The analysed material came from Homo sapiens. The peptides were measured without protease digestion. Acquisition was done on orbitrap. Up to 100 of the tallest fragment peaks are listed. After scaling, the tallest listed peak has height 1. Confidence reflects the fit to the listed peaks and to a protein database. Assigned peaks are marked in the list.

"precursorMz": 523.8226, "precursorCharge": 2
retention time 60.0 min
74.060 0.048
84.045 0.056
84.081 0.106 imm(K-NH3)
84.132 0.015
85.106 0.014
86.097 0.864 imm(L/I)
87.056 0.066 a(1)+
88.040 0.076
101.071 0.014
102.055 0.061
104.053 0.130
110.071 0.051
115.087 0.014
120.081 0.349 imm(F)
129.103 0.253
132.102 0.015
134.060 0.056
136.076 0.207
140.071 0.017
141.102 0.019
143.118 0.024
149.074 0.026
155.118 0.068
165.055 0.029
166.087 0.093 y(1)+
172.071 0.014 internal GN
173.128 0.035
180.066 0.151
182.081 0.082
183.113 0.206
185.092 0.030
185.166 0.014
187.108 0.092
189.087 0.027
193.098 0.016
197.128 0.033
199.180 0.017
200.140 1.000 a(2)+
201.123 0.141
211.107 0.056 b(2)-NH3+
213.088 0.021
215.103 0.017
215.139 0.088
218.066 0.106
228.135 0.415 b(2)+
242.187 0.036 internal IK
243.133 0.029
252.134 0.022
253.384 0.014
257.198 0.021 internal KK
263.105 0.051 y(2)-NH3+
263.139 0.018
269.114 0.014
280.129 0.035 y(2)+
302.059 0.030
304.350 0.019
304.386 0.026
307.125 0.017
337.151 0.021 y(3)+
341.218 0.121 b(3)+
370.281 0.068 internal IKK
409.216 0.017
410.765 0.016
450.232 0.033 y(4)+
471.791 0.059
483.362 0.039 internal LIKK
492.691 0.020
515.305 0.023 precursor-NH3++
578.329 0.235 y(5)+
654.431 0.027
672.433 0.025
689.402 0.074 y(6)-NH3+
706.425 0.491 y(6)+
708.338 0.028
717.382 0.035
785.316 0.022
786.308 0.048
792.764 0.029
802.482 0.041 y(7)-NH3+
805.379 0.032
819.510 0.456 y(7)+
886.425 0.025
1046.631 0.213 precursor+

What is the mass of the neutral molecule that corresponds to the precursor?
Result 1045.631 Da; calc: (m/z − 1.00728) × 2.

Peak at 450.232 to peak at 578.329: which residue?
It works out to 128.097, which fits lysine (K) (residue mass 128.095).

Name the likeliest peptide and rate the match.
NLIKKIGNF (0.99)

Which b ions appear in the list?
b2 and b3.

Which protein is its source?
Rho guanine nucleotide exchange factor 18 (ARHGEF18, Q6ZSZ5), residues 576 to 584.

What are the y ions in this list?
y1, y2, y3, y4, y5, y6 and y7.

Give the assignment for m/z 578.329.
m/z: 578.329 | Ion: y(5)+ | Description: the last 5 residues (KIGNF), charge 1+